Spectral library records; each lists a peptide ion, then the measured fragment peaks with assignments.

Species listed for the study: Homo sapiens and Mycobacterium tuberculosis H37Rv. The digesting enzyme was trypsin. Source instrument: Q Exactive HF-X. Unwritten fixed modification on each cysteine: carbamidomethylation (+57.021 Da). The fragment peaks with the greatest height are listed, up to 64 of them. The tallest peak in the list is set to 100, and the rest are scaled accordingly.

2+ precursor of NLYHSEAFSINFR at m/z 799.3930
BEGIN PEAKS
mz = 101.071; ab = 4
mz = 102.055; ab = 5; annotation = immonium E
mz = 110.072; ab = 100; annotation = immonium H
mz = 115.087; ab = 6
mz = 120.081; ab = 13; annotation = immonium F
mz = 129.102; ab = 24
mz = 130.086; ab = 6
mz = 136.076; ab = 42; annotation = immonium Y
mz = 138.066; ab = 4
mz = 147.113; ab = 9
mz = 155.118; ab = 4
mz = 158.092; ab = 5; annotation = y(1)-NH3
mz = 159.091; ab = 4
mz = 166.061; ab = 6
mz = 173.128; ab = 6; annotation = int SI-CO
mz = 175.119; ab = 31; annotation = y(1)
mz = 178.134; ab = 5
mz = 183.113; ab = 7; annotation = int SI-H2O
mz = 199.181; ab = 4
mz = 200.139; ab = 52; annotation = a(2)
mz = 201.123; ab = 4; annotation = int SI
mz = 211.108; ab = 4; annotation = b(2)-NH3
mz = 213.087; ab = 4
mz = 223.155; ab = 18
mz = 225.098; ab = 12; annotation = int HS
mz = 226.119; ab = 6
mz = 228.134; ab = 35; annotation = b(2)
mz = 244.165; ab = 9
mz = 251.150; ab = 19
mz = 272.135; ab = 8
mz = 273.134; ab = 12; annotation = int YH-CO
mz = 284.103; ab = 6
mz = 289.162; ab = 9
mz = 301.129; ab = 23; annotation = int YH
mz = 322.187; ab = 4; annotation = y(2)
mz = 332.208; ab = 5
mz = 350.218; ab = 4
mz = 391.197; ab = 20; annotation = b(3)
mz = 402.246; ab = 35
mz = 419.203; ab = 4; annotation = y(3)-NH3
mz = 436.230; ab = 6; annotation = y(3)
mz = 465.246; ab = 7
mz = 500.262; ab = 5; annotation = a(4)
mz = 515.330; ab = 24
mz = 528.256; ab = 8; annotation = b(4)
mz = 594.288; ab = 14
mz = 595.291; ab = 22; annotation = y(10)-H2O++
mz = 604.296; ab = 26; annotation = y(10)++
mz = 615.288; ab = 4; annotation = b(5)
mz = 617.289; ab = 9
mz = 628.421; ab = 5
mz = 636.346; ab = 12; annotation = y(5)
mz = 676.824; ab = 6; annotation = y(11)-H2O++
mz = 685.828; ab = 5; annotation = y(11)++
mz = 715.447; ab = 9
mz = 783.415; ab = 14; annotation = y(6)
mz = 790.881; ab = 6; annotation = prec-NH3++
mz = 840.530; ab = 4
mz = 854.452; ab = 24; annotation = y(7)
mz = 983.495; ab = 27; annotation = y(8)
mz = 1052.518; ab = 6; annotation = y(9)-H2O
mz = 1070.527; ab = 79; annotation = y(9)
mz = 1207.586; ab = 37; annotation = y(10)
mz = 1370.650; ab = 11; annotation = y(11)
END PEAKS
Confidence in the match: very strong, 99%